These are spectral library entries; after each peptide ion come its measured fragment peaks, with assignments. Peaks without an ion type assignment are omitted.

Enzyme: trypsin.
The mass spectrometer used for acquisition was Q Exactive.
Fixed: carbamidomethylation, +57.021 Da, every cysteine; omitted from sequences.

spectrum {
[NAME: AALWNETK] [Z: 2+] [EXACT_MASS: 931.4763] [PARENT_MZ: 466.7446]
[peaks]
- 102.055 / 5.6 imm. E
- 115.087 / 73.3 a(2)
- 129.102 / 31.1 y(1)-H2O
- 130.086 / 10.4 y(1)-NH3
- 143.081 / 49.2 b(2)
- 147.112 / 19.4 y(1)
- 157.133 / 24.6 int. AL-CO
- 159.092 / 29.5 imm. W
- 185.128 / 6.6 int. AL
- 230.149 / 9.2 y(2)-H2O
- 244.093 / 13.6 int. NE
- 248.160 / 37.2 y(2)
- 256.164 / 5.3 b(3)
- 272.175 / 14.4 int. LW-CO
- 300.170 / 14.0 int. LW
- 301.128 / 9.9 int. WN
- 345.139 / 7.8 int. NET
- 359.195 / 13.9 y(3)-H2O
- 377.202 / 12.3 y(3)
- 395.706 / 4.8 y(6)++
- 414.211 / 4.6 int. LWN
- 474.219 / 7.9 y(4)-NH3
- 491.245 / 58.2 y(4)
- 531.215 / 5.6 int. WNET
- 543.251 / 5.4 int. LWNE
- 660.297 / 10.5 y(5)-NH3
- 677.324 / 100.0 y(5)
- 790.407 / 39.3 y(6)
- 861.444 / 13.2 y(7)
}
Posterior probability: 99%